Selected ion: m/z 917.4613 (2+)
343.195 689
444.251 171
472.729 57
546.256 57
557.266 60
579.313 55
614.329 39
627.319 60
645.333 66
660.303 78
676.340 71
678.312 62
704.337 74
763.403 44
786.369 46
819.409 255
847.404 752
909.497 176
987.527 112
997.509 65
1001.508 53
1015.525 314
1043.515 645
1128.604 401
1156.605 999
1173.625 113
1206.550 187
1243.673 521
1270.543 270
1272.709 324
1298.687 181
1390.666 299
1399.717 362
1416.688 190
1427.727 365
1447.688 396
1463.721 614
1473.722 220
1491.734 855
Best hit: GIDRDFE(+14.02)PVLSM(+15.99)TPLN - 80%
Labelled peaks: {"343.195": "y3", "444.251": "y4", "472.729": "b8 2+", "557.266": "b5", "645.333": "internal-PVLSM(+15.99)T", "660.303": "y6-H2O", "676.340": "a6", "678.312": "y6", "704.337": "b6", "786.369": "b14-NH3 2+", "847.404": "b7", "987.527": "y9", "1015.525": "a9", "1043.515": "b9", "1128.604": "a10", "1156.605": "b10", "1390.666": "b12", "1427.727": "b13-CH4SO", "1463.721": "a13", "1473.722": "b13-H2O", "1491.734": "b13"}

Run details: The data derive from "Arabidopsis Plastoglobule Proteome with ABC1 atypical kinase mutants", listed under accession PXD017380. The sample analysed here came from Arabidopsis thaliana. Recorded for this sample: strain: Col-0; time: 2.5 weeks growth; medium: soil, 16 hour photoperiod. Enzyme used for proteolysis: trypsin. MS instrument: Q Exactive.